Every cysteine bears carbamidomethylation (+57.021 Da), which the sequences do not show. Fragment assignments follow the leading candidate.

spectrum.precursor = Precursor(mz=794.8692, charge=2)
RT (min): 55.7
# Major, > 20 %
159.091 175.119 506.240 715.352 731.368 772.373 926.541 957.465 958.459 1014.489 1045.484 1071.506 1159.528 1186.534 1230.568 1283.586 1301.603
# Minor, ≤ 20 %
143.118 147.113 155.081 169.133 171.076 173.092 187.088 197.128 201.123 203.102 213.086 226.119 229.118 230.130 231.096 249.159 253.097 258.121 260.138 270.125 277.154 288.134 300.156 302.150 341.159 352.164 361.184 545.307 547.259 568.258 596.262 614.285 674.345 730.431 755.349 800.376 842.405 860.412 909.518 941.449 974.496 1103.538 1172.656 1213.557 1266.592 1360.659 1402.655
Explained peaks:
175.12 → y1+ +R
361.18 → y3+ +GE
547.26 → y4+ +W
715.35 → y6+ +PA
772.37 → y7+ +G
958.46 → y8+ +W
1045.48 → y9+ +S
1159.53 → y10+ +N
1230.57 → y11+ +A
1301.60 → y12+ +A
1402.66 → y13+ +T
288.13 → b2+ +WT
755.35 → y7-NH3+
1283.59 → y12-H2O+
270.13 → b2-H2O+
341.16 → b3-H2O+
260.14 → a2+
155.08 → int(GP)
173.09 → int(TA)
226.12 → int(GPA)
230.13 → int(AW-CO)
258.12 → int(AW)
159.09 → imm W
First choice: WTAANSWGPAWGER
Confidence in the match: almost certain, 99%
Calculated monoisotopic mass: 1587.7219 Da
Precursor error: +1.2 ppm
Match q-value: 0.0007
Precursor neutral mass: 1587.724 Da
Cleavage: one end was not made by the enzyme
Residues the ladder does not order: P9-A10, G12-E13

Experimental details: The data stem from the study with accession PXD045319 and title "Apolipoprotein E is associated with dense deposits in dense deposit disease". The sample is from Homo sapiens. Recorded for this sample: material: laser-microdissected glomeruli (FFPE kidney biopsy); clinical group: dense deposit disease. Digested with trypsin.